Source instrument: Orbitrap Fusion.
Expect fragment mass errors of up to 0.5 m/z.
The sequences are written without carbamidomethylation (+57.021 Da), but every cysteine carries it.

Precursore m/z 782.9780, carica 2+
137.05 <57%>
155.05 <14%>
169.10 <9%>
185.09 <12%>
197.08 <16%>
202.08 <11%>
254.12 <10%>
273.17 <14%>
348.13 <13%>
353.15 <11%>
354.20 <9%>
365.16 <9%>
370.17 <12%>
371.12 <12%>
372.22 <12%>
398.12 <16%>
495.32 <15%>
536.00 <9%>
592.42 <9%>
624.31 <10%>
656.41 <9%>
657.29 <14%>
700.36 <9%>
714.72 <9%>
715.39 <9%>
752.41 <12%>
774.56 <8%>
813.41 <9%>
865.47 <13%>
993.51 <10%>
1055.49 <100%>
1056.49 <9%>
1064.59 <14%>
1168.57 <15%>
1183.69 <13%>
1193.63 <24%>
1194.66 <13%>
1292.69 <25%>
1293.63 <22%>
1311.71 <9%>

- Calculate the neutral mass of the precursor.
  Computed: 1563.941 Da. Method: (m/z − 1.00728) × 2.

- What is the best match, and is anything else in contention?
  K[Label:13C(6)15N(2)]K[Label:13C(6)15N(2)]VEAQLQELQVK[Label:13C(6)15N(2)] (confident)

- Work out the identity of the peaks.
  137.05 is y1-H2O, 1292.69 is y11, 1193.63 is y10, 1293.63 is y11 13C, 495.32 is y4, 273.17 is b2, 155.05 is y1, 1064.59 is y9, 1183.69 is b10, 1194.66 is y10 13C, 865.47 is y7, 372.22 is b3, 752.41 is y6, 624.31 is y5, 993.51 is y8, 254.12 is y2, 365.16 is y3-NH3, 700.36 is b6, 536.00 is b9++, 656.41 is b11++, 813.41 is b7, 1311.71 is b11, 592.42 is b10++, 715.39 is y12++